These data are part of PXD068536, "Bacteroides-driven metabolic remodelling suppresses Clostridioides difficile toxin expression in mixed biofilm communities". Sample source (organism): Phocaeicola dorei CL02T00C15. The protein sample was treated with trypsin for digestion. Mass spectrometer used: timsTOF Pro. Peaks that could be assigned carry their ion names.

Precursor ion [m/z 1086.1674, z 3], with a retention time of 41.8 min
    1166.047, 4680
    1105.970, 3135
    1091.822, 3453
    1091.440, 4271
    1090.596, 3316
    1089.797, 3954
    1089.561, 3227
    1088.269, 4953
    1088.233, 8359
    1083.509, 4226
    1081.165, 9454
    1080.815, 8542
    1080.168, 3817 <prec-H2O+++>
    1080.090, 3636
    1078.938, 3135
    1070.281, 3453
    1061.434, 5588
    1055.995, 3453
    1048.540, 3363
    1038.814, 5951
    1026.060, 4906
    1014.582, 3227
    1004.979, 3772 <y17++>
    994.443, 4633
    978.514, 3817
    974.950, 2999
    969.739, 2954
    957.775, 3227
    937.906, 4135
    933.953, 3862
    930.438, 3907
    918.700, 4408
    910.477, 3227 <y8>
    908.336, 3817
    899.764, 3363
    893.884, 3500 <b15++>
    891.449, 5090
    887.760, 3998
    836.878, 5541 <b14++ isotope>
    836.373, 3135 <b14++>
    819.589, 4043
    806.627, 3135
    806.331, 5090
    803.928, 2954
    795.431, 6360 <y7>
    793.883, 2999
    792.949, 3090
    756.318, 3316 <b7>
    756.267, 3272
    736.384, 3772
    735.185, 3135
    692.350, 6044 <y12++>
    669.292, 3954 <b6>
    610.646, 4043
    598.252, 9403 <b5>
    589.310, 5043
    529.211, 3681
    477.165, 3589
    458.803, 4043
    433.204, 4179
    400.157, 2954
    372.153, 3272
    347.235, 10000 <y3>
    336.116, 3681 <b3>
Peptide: GYDYVASQNHIPYYDSPYVNDPHDVSIK, 90%
Modified residues: none
Elemental formula: C148H206N36O48
Error: +0.6 ppm
Backbone bonds with an ion: 11 of 27
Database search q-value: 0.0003
Protein match: SusD/RagB family nutrient-binding outer membrane lipoprotein (CE91St7_06630, A0A0K2HFU7)
Protein's organism: Phocaeicola dorei
Measured neutral mass: 3255.480 Da
Stretches of unproven order: G1-D3, Y4-V5, Q8-I11, P12-Y14, P17-N20, P22-V25, S26-K28